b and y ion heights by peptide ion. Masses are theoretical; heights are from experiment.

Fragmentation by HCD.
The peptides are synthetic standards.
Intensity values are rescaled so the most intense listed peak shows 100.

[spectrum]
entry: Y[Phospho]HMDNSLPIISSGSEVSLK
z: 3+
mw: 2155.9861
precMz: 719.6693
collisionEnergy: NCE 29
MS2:
x=147.11 y=4.00 [y1]
x=260.20 y=3.00 [y2]
x=347.23 y=8.00 [y3]
x=381.10 y=3.00 [b2]
x=446.30 y=4.00 [y4]
x=471.16 y=11.00 [b7++]
x=519.69 y=18.01 [b8++]
x=608.84 y=35.01 [y12++]
x=662.37 y=3.00 [y6]
x=719.39 y=100.00 [y7]
x=806.43 y=31.01 [y8]
x=828.24 y=27.00 [b6]
x=893.46 y=68.99 [y9]
x=941.32 y=52.00 [b7]
x=1006.54 y=39.99 [y10]
x=1119.63 y=8.00 [y11]
x=1151.46 y=31.01 [b9]
x=1216.68 y=29.00 [y12]

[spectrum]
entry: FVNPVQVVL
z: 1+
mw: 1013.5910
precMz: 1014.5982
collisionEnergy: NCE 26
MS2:
x=231.17 y=1.00 [y2]
x=247.14 y=3.00 [b2]
x=361.19 y=22.00 [b3]
x=458.24 y=9.00 [b4]
x=458.30 y=10.00 [y4]
x=557.31 y=20.00 [b5]
x=654.42 y=38.99 [y6]
x=685.37 y=47.00 [b6]
x=768.46 y=14.00 [y7]
x=784.44 y=100.00 [b7]
x=883.50 y=52.98 [b8]

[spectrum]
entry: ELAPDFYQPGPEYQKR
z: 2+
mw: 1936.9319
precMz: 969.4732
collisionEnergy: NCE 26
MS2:
x=175.12 y=7.00 [y1]
x=243.13 y=6.00 [b2]
x=314.17 y=3.00 [b3]
x=431.27 y=3.00 [y3]
x=487.76 y=1.00 [y8++]
x=526.25 y=1.00 [b5]
x=594.34 y=3.00 [y4]
x=673.32 y=5.00 [b6]
x=706.85 y=12.00 [y11++]
x=812.89 y=97.02 [y13++]
x=820.43 y=5.00 [y6]
x=836.38 y=8.00 [b7]
x=848.41 y=33.01 [y14++]
x=877.45 y=5.00 [y7]
x=904.95 y=5.00 [y15++]
x=964.44 y=15.00 [b8]
x=974.51 y=100.00 [y8]
x=1102.56 y=18.01 [y9]
x=1265.63 y=12.00 [y10]
x=1412.70 y=5.00 [y11]
x=1624.78 y=4.00 [y13]

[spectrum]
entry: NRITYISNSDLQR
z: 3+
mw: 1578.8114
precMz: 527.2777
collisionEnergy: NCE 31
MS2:
x=175.12 y=12.00 [y1]
x=243.15 y=2.00 [b4++]
x=271.15 y=3.00 [b2]
x=303.18 y=8.00 [y2]
x=324.68 y=2.00 [b5++]
x=366.69 y=2.00 [y6++]
x=381.22 y=2.00 [b6++]
x=384.24 y=4.00 [b3]
x=410.20 y=1.00 [y7++]
x=416.26 y=24.00 [y3]
x=424.73 y=5.00 [b7++]
x=485.28 y=22.00 [b4]
x=525.27 y=2.00 [b9++]
x=531.29 y=20.00 [y4]
x=618.32 y=34.01 [y5]
x=648.35 y=100.00 [b5]
x=732.36 y=28.00 [y6]
x=761.43 y=25.00 [b6]
x=819.40 y=50.98 [y7]
x=848.46 y=7.00 [b7]
x=932.48 y=3.00 [y8]
x=962.51 y=2.00 [b8]